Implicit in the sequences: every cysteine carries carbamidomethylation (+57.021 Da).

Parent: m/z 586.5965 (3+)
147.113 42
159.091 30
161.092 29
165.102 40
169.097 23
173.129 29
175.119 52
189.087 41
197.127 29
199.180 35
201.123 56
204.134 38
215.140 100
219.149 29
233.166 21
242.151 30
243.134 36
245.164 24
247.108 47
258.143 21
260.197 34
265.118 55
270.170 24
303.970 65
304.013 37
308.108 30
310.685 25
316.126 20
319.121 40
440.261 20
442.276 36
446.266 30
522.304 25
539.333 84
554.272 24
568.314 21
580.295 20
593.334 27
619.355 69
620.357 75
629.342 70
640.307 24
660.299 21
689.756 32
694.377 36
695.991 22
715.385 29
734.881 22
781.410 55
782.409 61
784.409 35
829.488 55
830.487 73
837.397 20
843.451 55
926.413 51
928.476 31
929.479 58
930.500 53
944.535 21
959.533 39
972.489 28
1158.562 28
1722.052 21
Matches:
1) EYFCWEGAFQHVGK, 0.90
Modified residues: only the fixed ones; Formula: C82H108N20O22S; Precursor error: +0.5 ppm; Bond coverage: 8 of 13; Order taken from the database: E1-C4, G7-A8, H11-V12
Annotation:
147.113 42 y1
159.091 30 imm(W)
161.092 29 n/a
165.102 40 n/a
169.097 23 n/a
173.129 29 n/a
175.119 52 n/a
189.087 41 n/a
197.127 29 n/a
199.180 35 n/a
201.123 56 n/a
204.134 38 y2
215.140 100 n/a
219.149 29 n/a
233.166 21 n/a
242.151 30 n/a
243.134 36 n/a
245.164 24 n/a
247.108 47 n/a
258.143 21 n/a
260.197 34 n/a
265.118 55 a2
270.170 24 n/a
303.970 65 n/a
304.013 37 n/a
308.108 30 n/a
310.685 25 n/a
316.126 20 n/a
319.121 40 n/a
440.261 20 y4
442.276 36 n/a
446.266 30 n/a
522.304 25 n/a
539.333 84 n/a
554.272 24 n/a
568.314 21 y5
580.295 20 n/a
593.334 27 n/a
619.355 69 n/a
620.357 75 n/a
629.342 70 n/a
640.307 24 n/a
660.299 21 n/a
689.756 32 n/a
694.377 36 n/a
695.991 22 n/a
715.385 29 y6
734.881 22 n/a
781.410 55 n/a
782.409 61 n/a
784.409 35 n/a
829.488 55 n/a
830.487 73 n/a
837.397 20 n/a
843.451 55 y8
926.413 51 n/a
928.476 31 n/a
929.479 58 n/a
930.500 53 n/a
944.535 21 n/a
959.533 39 n/a
972.489 28 y9
1158.562 28 y10
1722.052 21 n/a

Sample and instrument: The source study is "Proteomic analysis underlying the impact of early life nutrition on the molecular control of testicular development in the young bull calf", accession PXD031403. The sample was taken from Bos taurus. Conditions of this sample: material: testes parenchyma. The proteins underwent trypsin digestion. The measurements used Q Exactive as the mass spectrometer and HCD for fragmentation.